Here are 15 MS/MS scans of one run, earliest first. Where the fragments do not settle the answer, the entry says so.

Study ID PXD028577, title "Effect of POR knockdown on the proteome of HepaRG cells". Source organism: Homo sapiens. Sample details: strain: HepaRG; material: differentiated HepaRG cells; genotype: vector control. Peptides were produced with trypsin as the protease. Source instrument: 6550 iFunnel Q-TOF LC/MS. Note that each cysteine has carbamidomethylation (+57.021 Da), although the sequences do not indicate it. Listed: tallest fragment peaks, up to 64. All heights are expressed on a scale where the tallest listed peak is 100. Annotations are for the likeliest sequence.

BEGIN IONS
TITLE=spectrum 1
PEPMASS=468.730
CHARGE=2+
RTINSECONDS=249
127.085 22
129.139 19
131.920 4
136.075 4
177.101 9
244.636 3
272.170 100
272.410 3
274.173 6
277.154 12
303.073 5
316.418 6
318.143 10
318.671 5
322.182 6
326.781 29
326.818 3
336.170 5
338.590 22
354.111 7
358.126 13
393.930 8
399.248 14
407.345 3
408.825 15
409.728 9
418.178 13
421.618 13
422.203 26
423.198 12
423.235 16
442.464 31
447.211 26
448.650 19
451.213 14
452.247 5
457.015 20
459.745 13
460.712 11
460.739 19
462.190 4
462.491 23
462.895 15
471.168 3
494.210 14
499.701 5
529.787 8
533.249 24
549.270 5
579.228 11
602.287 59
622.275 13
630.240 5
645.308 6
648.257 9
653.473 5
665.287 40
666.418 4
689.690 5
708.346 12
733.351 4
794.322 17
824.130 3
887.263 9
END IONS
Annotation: 136.075: Imm-Y; 272.170: y2; 318.143: b2-17; 422.203: b3; 602.287: y5; 648.257: b5-17; 665.287: b5
Ranking: {"[+43.0058]-YKSQDPR": "favoured, 70%"}

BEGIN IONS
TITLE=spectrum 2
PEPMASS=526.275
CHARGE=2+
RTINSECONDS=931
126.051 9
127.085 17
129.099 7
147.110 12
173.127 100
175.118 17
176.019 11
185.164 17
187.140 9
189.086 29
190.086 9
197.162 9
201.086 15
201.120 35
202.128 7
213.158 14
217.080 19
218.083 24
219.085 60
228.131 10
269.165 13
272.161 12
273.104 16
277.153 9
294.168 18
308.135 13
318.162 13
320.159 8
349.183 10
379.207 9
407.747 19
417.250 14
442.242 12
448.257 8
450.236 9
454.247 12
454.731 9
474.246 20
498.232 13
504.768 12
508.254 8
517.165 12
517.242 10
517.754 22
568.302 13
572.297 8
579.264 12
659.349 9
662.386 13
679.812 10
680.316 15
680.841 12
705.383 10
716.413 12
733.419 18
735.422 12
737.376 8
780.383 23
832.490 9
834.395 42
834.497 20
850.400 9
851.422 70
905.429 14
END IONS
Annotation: 129.099: y1-18; 147.110: y1; 173.127: a2; 201.120: b2; 272.161: b3; 474.246: y8-17^2; 517.754: precursor-17^2; 572.297: b5; 780.383: y6; 834.395: y7-17; 851.422: y7; 905.429: b8
Ranking: {"SIAK[+43.0058]EGFEK": "favoured, 70%", "SIAKEGFEK[+43.0058]": "outside chance, 10%"}
Too few site-determining ions to place the modification firmly.

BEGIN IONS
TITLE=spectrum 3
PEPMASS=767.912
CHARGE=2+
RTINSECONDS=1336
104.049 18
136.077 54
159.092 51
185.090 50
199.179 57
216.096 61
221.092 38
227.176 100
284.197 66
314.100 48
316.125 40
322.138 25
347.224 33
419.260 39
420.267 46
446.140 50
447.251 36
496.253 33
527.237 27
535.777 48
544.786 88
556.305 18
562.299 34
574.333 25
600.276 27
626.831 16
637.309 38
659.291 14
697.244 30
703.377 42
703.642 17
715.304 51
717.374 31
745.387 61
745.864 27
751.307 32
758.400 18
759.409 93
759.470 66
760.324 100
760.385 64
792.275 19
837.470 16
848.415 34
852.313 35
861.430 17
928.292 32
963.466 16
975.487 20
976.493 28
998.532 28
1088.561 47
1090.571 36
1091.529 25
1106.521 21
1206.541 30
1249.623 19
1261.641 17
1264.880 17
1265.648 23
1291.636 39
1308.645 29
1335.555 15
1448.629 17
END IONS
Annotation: 136.077: Imm-Y; 199.179: a2; 227.176: b2; 284.197: b3; 419.260: a4; 447.251: b4; 535.777: y10-18^2; 544.786: y10^2; 703.377: y6; 758.400: b7-17; 759.409: precursor-17^2; 760.385: y7; 861.430: y8; 975.487: y9; 1088.561: y10; 1291.636: y12-17; 1308.645: y12
Ranking: {"ILGYINTGKQEGAK[+43.0058]": "uncertain, 50%", "ILGYINTGK[+43.0058]QEGAK": "outside chance, 35%"}
Too few site-determining ions to place the modification firmly.
From protein: Aldehyde dehydrogenase, mitochondrial (ALDH2, P05091)
Protein positions: 370-383
Taxon: Homo sapiens

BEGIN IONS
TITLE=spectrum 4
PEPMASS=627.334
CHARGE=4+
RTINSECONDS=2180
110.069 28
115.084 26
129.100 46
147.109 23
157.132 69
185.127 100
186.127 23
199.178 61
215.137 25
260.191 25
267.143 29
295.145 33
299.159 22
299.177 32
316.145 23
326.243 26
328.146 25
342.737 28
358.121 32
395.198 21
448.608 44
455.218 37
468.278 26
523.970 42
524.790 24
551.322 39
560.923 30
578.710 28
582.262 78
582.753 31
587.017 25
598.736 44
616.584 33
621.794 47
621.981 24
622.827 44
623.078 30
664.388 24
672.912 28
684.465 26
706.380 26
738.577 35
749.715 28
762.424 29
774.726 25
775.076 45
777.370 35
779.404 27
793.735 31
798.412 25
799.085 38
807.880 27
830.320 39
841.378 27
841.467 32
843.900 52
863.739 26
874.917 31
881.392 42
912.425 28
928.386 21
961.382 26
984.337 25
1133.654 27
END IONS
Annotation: 110.069: Imm-H; 129.100: y1-18; 157.132: a2; 185.127: b2; 260.191: y2; 342.737: y6^2; 448.608: y12^3; 468.278: y8^2; 523.970: y14^3; 622.827: precursor-18^4; 623.078: precursor-17^4; 684.465: y6; 774.726: y22^3; 798.412: y23^3; 1133.654: y10
Ranking: {"IAAAGLDVTSPEPLPTNHPLLTLK plus a calcium ion in place of two protons (+37.947 Da), site not determined": "uncertain, 40%"}

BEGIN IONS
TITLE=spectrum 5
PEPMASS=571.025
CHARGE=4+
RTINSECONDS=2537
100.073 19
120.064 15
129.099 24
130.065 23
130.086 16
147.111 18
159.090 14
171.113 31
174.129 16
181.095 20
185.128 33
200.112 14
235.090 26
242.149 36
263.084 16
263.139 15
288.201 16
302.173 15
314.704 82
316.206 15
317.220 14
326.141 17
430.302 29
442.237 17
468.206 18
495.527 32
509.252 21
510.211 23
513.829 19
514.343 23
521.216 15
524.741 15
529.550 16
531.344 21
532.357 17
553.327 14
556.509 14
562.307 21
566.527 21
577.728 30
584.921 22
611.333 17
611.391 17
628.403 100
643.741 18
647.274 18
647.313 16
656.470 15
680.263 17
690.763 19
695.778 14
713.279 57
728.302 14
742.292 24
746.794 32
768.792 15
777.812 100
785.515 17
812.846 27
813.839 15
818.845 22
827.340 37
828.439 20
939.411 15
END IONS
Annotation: 130.086: y1-17; 147.111: y1; 159.090: Imm-W; 314.704: y6^2; 317.220: y3; 430.302: y4; 531.344: y5; 566.527: precursor-18^4; 628.403: y6; 742.292: b12^2; 777.812: b13^2; 818.845: b14-17^2; 827.340: b14^2
Ranking: {"M[+15.9949]MITSQDVLHSWAVPTLGLK with a calcium ion in place of two protons (+37.947 Da); the site is not settled": "outside chance, 15%", "MM[+15.9949]ITSQDVLHSWAVPTLGLK + a calcium ion in place of two protons (+37.947 Da) (site open)": "outside chance, 10%", "MMITSQDVLHSW[+15.9949]AVPTLGLK plus a calcium ion in place of two protons (+37.947 Da), site not determined": "outside chance, 10%", "MMITSQDVLH[+15.9949]SWAVPTLGLK and a calcium ion in place of two protons (+37.947 Da), position not fixed by the fragments": "outside chance, 5%"}
Too few site-determining ions to place the modification firmly.

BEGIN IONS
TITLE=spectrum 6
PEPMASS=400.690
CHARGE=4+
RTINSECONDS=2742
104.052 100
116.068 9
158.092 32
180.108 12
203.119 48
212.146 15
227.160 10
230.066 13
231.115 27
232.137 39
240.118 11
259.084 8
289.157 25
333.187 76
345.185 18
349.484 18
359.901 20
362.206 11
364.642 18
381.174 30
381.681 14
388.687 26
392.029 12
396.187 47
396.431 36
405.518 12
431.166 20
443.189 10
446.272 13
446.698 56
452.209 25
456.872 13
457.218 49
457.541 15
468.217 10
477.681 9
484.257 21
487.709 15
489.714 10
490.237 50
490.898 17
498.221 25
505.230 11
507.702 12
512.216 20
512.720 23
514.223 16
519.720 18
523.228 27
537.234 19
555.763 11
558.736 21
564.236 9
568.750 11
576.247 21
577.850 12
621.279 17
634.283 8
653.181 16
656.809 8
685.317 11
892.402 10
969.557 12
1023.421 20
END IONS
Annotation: 104.052: Imm-M; 158.092: y1-17; 203.119: a2; 231.115: b2; 232.137: y2; 289.157: y5^2; 333.187: y3; 396.187: precursor-18^4; 396.431: precursor-17^4; 431.166: y7^2; 446.272: y4; 484.257: b5; 487.709: y8^2; 514.223: y9-18^2; 523.228: y9^2; 558.736: y10^2; 656.809: y12^2; 685.317: y13^2; 892.402: b9; 1023.421: b10
Ranking: {"MVGVPAALDMMLTGR + a calcium ion in place of two protons (+37.947 Da) (site open)": "probable, 90%"}
From protein: Trifunctional enzyme subunit alpha, mitochondrial (HADHA, P40939)
Protein positions: 191-205
Taxon: Homo sapiens

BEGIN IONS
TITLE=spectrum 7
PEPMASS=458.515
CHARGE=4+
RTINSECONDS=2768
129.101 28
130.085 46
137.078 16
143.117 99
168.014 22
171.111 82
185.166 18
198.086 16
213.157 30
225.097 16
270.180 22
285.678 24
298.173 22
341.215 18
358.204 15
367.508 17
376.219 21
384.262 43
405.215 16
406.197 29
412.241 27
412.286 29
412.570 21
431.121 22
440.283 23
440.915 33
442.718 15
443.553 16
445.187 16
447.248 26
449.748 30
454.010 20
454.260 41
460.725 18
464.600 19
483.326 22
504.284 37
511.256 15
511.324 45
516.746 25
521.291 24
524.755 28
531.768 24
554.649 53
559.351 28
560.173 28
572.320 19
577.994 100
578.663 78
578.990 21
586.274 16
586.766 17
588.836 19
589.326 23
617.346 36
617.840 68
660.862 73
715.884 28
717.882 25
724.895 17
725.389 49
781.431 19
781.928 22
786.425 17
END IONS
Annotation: 129.101: y1-18; 130.085: y1-17; 185.166: a2; 213.157: b2; 270.180: b3; 341.215: int LGLG; 412.286: a5; 440.283: b5; 440.915: y12^3; 454.010: precursor-18^4; 454.260: precursor-17^4; 464.600: y13^3; 483.326: a6; 511.324: b6; 521.291: y15^3; 577.994: y17^3; 660.862: y12^2; 715.884: y14-18^2; 724.895: y14^2; 781.431: y15^2; 781.928: y15^2+i
Ranking: {"VLGLGAFGFQLKEVPAGK": "outside chance, 25%"}

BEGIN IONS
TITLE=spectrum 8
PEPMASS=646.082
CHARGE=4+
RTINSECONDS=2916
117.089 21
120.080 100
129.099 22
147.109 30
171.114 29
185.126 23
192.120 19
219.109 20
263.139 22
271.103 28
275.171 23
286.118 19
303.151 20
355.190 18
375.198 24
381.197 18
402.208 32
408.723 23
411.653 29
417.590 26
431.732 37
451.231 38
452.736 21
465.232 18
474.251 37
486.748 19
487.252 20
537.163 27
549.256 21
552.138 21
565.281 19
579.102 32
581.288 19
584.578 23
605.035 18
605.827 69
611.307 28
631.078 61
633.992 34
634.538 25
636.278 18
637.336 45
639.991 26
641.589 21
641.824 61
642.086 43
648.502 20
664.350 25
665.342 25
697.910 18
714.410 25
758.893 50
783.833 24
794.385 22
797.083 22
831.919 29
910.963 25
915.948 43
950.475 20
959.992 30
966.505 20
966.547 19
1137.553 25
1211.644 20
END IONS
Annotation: 120.080: Imm-F; 286.118: b2-17; 303.151: b2; 381.197: b6^2; 431.732: b7^2; 451.231: b8-18^2; 474.251: y4; 487.252: int PFEL; 565.281: b4; 605.827: y10^2; 611.307: y5; 639.991: y17^3; 641.589: precursor-18^4; 641.824: precursor-17^4; 664.350: b5; 831.919: y14^2; 910.963: y16^2; 950.475: y17-18^2
Ranking: {"MK[+43.0058]VYVPTGFSAFPFELLHTPEK": "outside chance, 25%", "[+43.0058]-MKVYVPTGFSAFPFELLHTPEK": "outside chance, 10%"}
Too few site-determining ions to place the modification firmly.

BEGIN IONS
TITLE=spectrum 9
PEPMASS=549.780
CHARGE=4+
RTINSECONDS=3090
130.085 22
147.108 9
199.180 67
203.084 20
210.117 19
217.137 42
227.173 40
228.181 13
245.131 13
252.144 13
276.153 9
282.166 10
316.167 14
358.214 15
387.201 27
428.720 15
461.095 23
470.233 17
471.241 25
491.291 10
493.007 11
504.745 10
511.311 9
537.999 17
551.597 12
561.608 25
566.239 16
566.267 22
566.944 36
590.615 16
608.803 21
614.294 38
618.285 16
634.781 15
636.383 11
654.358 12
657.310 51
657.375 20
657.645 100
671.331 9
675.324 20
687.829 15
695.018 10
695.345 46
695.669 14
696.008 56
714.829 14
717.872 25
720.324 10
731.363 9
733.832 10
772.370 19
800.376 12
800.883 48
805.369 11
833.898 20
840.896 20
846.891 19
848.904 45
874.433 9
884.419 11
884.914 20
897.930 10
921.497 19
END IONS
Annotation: 130.085: y1-17; 147.108: y1; 199.180: a2; 227.173: b2; 358.214: b3; 614.294: y10^2; 654.358: b7; 800.376: y14^2; 848.904: y15^2; 884.419: y16^2; 884.914: y16^2+i
Ranking: {"ILMAAPGMAIPPFIMNTLEK + a potassium ion in place of a proton (+37.956 Da) (site open)": "uncertain, 40%"}

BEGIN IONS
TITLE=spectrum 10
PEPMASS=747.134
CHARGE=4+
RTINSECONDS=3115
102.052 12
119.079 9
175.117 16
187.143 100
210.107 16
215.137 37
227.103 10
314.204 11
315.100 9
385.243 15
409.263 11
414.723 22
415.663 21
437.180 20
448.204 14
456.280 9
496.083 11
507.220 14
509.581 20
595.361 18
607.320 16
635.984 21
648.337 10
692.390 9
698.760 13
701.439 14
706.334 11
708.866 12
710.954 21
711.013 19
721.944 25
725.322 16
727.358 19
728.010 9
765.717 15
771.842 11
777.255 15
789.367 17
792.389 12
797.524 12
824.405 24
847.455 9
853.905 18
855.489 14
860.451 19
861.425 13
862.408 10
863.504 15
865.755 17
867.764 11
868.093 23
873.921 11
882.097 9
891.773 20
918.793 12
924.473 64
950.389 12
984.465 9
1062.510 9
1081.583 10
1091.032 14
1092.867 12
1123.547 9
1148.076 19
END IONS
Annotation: 187.143: a2; 215.137: b2; 314.204: b3; 385.243: b4; 692.390: y6; 855.489: b8; 867.764: y23^3; 868.093: y23^3+i; 924.473: y25^3; 1062.510: b19^2; 1091.032: b20^2; 1123.547: y20^2
Ranking: {"TIVAINKDPEAPIFQVADYGIVADLFK and a calcium ion in place of two protons (+37.947 Da), position not fixed by the fragments": "outside chance, 35%"}

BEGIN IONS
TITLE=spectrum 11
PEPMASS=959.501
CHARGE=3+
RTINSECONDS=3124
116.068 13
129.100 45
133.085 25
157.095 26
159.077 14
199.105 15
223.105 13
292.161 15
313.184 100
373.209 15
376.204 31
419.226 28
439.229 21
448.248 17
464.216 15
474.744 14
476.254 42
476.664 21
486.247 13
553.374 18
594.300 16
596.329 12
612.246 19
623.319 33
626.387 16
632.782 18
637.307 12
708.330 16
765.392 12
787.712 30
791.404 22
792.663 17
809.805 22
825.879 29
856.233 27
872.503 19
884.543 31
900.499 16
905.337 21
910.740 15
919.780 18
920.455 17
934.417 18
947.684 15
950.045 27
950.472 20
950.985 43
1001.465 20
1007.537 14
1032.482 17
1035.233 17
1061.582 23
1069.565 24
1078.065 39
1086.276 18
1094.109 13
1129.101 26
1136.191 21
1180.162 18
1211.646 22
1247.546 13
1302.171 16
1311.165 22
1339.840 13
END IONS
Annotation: 129.100: a1; 157.095: b1; 313.184: b3; 476.254: b4; 623.319: b5; 791.404: b7-18; 884.543: y9; 1069.565: y22-17^2; 1078.065: y22^2; 1302.171: y26-18^2; 1311.165: y26^2
Ranking: {"[+43.0058]-IVGYFVSGCDPSIMGIGPVPAISGALKK": "uncertain, 40%"}

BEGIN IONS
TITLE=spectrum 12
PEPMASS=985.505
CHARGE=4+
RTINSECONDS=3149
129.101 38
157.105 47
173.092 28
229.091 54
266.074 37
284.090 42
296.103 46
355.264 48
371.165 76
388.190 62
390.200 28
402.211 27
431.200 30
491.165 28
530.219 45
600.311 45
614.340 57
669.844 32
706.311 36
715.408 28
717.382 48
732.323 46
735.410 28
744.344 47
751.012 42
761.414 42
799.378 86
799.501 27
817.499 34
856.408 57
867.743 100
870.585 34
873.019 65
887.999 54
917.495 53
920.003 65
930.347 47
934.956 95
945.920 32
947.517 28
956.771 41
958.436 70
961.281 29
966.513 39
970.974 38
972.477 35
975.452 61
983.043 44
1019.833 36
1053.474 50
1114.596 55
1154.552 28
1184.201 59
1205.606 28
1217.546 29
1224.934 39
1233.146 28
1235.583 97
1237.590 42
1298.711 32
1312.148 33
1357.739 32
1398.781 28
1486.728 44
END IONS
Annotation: 157.105: y1-18; 355.264: b3; 390.200: y3; 600.311: y5-18; 717.382: y6; 917.495: y8; 966.513: y17^2; 1235.583: y21^2; 1298.711: b11; 1312.148: y23-17^2
Ranking: {"KLLPTLDQNFQVAYPDYCPLLIMTDASLVDLNTR isolated at M+1": "uncertain, 55%"}

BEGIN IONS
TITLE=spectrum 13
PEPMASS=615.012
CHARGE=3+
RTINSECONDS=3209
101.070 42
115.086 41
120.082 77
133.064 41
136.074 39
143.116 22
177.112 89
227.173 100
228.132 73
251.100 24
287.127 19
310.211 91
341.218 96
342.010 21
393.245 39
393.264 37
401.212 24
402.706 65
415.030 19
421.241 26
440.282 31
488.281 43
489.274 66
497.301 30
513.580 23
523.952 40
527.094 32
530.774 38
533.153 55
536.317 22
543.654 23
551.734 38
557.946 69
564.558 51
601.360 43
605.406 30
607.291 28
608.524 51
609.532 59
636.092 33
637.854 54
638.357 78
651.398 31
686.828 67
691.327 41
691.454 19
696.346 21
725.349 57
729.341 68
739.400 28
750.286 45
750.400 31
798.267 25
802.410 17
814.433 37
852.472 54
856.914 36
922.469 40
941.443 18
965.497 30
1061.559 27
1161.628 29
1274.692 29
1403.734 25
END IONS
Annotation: 136.074: Imm-Y; 228.132: b2; 287.127: y2-17; 341.218: b3; 440.282: b4; 488.281: y4; 601.360: y5; 637.854: y11^2; 638.357: y11^2+i; 965.497: y8; 1061.559: y9-17; 1274.692: y11; 1403.734: y12
Ranking: {"[+43.0058]-ALLVEPVINSYLLAER": "uncertain, 40%"}

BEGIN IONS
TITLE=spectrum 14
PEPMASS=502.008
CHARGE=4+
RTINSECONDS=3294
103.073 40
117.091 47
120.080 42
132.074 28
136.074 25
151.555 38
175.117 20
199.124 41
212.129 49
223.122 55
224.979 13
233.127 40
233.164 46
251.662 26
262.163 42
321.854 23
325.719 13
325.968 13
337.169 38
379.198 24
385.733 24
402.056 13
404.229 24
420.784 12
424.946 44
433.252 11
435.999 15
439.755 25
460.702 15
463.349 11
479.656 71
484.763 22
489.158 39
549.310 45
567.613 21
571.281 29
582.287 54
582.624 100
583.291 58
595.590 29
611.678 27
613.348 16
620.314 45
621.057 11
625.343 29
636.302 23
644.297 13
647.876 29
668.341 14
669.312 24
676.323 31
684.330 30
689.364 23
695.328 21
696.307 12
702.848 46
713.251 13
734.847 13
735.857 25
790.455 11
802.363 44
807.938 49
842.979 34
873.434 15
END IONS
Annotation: 120.080: Imm-F; 136.074: Imm-Y; 175.117: y1; 233.164: a2; 549.310: y4; 571.281: y10^2; 684.330: y12^2; 734.847: y13^2; 790.455: y7
Ranking: {"FIYITPEELAAVANFIR, carrying a calcium ion in place of two protons (+37.947 Da) at an undetermined site": "uncertain, 40%"}

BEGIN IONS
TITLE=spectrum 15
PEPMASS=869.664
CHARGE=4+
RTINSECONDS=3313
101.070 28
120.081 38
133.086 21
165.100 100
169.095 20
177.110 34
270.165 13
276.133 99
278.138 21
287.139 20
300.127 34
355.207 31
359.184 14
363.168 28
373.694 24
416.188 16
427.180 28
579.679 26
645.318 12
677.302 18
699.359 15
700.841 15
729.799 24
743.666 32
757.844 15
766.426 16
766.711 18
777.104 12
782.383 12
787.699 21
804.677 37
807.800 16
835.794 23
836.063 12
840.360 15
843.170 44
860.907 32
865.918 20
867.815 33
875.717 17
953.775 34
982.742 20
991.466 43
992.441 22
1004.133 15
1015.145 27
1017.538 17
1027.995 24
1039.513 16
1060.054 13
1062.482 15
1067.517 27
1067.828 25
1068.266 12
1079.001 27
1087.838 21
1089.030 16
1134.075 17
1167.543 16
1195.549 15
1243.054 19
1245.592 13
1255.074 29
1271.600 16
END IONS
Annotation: 101.070: Imm-Q; 120.081: Imm-F; 270.165: y5^2; 276.133: b2; 355.207: y3; 363.168: b3; 416.188: b4-18; 699.359: y6; 700.841: y12-18^2; 1067.517: y30^3; 1271.600: y11
Ranking: {"FQSAAIGALQEASEAYLVGLFEDTNLCAIHAK with a calcium ion in place of two protons (+37.947 Da); the site is not settled": "outside chance, 35%"}